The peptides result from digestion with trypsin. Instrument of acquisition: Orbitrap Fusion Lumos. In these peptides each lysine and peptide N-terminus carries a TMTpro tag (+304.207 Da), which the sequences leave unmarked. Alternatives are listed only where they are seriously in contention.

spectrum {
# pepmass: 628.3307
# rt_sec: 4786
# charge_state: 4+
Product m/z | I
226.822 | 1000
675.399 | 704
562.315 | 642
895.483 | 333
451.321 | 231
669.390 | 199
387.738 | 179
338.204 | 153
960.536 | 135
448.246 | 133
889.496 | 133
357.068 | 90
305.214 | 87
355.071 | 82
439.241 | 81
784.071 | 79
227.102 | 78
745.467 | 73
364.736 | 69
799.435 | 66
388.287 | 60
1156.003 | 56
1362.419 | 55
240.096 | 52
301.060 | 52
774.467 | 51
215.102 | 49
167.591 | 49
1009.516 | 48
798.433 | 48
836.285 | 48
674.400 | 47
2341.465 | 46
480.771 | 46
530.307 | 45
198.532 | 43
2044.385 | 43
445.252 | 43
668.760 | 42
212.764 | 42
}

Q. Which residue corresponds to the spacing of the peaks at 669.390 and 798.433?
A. The distance between the peaks is 129.043, which fits the residue mass of glutamate (E), 129.043.

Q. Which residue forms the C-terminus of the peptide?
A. K, that is, lysine.

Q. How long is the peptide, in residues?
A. A total of 17 residues.

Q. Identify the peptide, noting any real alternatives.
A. AADLVDALGQENNPEW[+31.9898]K
Match probability: 0.90

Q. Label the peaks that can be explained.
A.
y1	451.321
y2	669.390
y3	798.433
y4	895.483
y4^2	448.246
b3	562.315
b4	675.399
b5	774.467
b6	889.496
b7	960.536
y4-H2O^2	439.241
internal-VD	215.102
internal-PE	227.102
intact tag	305.214

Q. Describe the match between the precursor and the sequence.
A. The calculated m/z is 628.3309, so the error is -0.4 ppm.